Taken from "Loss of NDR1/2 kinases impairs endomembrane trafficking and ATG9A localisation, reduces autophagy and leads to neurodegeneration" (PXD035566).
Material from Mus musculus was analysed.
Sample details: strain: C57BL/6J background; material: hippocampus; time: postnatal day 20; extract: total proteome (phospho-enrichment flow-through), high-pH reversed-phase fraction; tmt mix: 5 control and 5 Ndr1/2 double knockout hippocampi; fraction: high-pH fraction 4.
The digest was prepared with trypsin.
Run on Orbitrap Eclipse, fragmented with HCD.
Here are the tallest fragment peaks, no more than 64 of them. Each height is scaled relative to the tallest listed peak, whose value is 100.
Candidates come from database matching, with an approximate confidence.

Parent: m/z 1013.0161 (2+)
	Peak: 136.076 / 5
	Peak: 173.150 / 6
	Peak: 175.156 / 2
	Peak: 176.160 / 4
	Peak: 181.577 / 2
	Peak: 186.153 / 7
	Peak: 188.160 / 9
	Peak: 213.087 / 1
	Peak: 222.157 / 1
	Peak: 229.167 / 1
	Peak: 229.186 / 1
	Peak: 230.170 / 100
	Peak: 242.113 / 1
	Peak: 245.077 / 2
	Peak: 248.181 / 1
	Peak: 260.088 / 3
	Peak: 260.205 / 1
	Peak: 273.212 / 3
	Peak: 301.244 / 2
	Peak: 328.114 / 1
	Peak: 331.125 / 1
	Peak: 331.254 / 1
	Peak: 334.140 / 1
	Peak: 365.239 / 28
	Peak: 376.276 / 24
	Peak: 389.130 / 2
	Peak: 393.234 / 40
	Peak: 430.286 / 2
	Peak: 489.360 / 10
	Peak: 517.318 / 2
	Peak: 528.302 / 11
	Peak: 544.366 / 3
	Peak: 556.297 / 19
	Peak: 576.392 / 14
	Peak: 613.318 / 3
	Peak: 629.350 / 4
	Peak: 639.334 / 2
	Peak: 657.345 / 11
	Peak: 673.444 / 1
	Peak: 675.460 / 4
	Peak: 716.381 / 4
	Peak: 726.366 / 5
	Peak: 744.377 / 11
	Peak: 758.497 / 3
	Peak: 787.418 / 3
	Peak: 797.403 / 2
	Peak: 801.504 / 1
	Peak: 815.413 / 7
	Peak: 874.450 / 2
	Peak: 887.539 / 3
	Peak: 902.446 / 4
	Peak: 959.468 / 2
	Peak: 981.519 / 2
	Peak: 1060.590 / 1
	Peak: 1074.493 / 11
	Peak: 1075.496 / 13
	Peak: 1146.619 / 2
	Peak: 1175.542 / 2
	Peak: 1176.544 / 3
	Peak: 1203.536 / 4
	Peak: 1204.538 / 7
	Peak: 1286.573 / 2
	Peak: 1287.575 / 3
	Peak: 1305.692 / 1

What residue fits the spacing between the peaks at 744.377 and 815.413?
The residue mass of alanine (A) is 71.037, which matches the gap of 71.036.

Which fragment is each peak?
376.276 is y1 +K(tmt); 489.360 is y2 +L; 576.392 is y3 +S; 675.460 is y4 +V; 393.234 is b1 +(tmt)-Y; 556.297 is b2 +Y; 657.345 is b3 +T; 744.377 is b4 +S; 815.413 is b5 +A; 902.446 is b6 +S; 959.468 is b7 +G; 1074.493 is b8 +D; 1203.536 is b9 +E; 758.497 is y5-CH4SO; 887.539 is y6-CH4SO; 1146.619 is y9-CH4SO; 639.334 is b3-H2O; 726.366 is b4-H2O; 797.403 is b5-H2O; 1286.573 is b10-CH4SO; 365.239 is a1; 528.302 is a2; 629.350 is a3; 716.381 is a4; 787.418 is a5; 874.450 is a6; 1175.542 is a9; 245.077 is internal-DE; 260.088 is internal-SGD; 331.125 is internal-ASGD; 334.140 is internal-M(ox)VS; 389.130 is internal-SGDE; 136.076 is imm(Y); 230.170 is intact tag; 1075.496 is b8 isotope; 1176.544 is a9 isotope; 1287.575 is b10-CH4SO isotope

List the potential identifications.
#1 (tmt)-YYTSASGDEM(ox)VSLK(tmt): 99%

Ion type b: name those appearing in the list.
b1, b2, b3, b4, b5, b6, b7, b8 and b9.